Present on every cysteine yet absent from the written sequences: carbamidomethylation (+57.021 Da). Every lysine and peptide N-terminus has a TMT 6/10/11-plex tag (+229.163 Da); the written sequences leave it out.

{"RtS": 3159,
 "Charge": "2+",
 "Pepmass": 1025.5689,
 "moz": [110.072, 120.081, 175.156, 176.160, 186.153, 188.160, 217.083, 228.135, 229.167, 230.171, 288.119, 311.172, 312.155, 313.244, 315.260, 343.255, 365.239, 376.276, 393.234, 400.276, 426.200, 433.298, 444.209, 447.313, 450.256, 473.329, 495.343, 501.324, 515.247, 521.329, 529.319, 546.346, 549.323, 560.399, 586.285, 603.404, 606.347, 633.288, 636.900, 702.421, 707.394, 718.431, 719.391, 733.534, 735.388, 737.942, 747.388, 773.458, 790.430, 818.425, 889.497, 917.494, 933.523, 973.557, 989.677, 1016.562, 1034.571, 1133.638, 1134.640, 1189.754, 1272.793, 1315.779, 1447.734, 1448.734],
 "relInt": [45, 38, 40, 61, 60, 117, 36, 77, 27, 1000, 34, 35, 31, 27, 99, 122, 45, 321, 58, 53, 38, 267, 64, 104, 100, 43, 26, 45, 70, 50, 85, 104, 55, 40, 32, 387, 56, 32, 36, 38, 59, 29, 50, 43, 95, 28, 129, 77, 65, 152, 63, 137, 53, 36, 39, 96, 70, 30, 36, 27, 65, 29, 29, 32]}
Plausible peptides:
* LGEW[Dioxidation]AVVTGGTDGIGK - 90%
Elemental formula: C85[13C]8H150N20[15N]2O29
Matched intensity: 63%
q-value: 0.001
Neutral mass: 2049.123 Da
Labelled peaks: {"GIG internal": 228.135, "tag ion": 230.171, "a1": 315.260, "b1": 343.255, "y1": 376.276, "b2": 400.276, "y2": 433.298, "a3": 501.324, "b3": 529.319, "y4": 603.404, "y5": 718.431, "a4": 719.391, "b4": 747.388, "a5": 790.430, "b5": 818.425, "a6": 889.497, "b6": 917.494, "y8": 933.523, "b7": 1016.562, "y9": 1034.571, "y10": 1133.638, "y10 iso1": 1134.640, "b12": 1447.734, "b12 iso1": 1448.734}

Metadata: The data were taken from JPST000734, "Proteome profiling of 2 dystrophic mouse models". The sample material stems from Mus musculus. Sample conditions: strain: C57BL/6 background; material: tibialis anterior muscle; health: mixed: healthy and Duchenne muscular dystrophy models; multiplexed genotypes: wild type, mdx, mdx52 (3 mice each); fraction: IEF fraction 36. Proteolysis was carried out with trypsin. Recorded with HCD fragmentation (instrument: Q Exactive).